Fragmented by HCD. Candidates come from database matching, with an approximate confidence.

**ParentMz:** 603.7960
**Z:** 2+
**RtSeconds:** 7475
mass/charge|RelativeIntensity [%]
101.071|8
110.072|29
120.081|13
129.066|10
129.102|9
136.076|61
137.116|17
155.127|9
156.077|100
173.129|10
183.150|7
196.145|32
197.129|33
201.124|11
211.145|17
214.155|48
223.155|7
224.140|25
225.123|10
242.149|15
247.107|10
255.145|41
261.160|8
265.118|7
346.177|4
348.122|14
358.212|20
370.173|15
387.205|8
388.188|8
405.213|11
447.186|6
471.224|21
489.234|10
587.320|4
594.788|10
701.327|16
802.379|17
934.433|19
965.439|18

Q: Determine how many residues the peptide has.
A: Peptide length = 10 residues.

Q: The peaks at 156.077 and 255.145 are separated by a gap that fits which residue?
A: The difference is 99.068, which corresponds to valine (V), residue mass 99.068.

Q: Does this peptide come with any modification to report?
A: No.

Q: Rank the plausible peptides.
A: QLYTVTMDVH
How sure: 99%
Other candidates: none

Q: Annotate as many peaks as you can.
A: 156.077: y1 | 136.076: Y immonium | 214.155: a2 | 255.145: y2 | 110.072: H immonium | 224.140: b2-H2O | 934.433: b8-H2O | 965.439: y8 | 802.379: y7 | 701.327: y6 | 370.173: y3 | 242.149: b2 | 348.122: internal-TMD | 405.213: b3 | 201.124: internal-TV | 247.107: internal-YT-H2O | 489.234: b4-NH3 | 594.788: precursor-H2O++ | 173.129: internal-TV-CO | 225.123: b2-NH3 | 101.071: a1 | 388.188: b3-NH3 | 387.205: b3-H2O | 265.118: internal-YT | 587.320: b5-H2O

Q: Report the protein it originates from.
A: RNA cytidine acetyltransferase (NAT10, Q9H0A0), residues 159 to 168.

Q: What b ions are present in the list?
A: b2 and b3.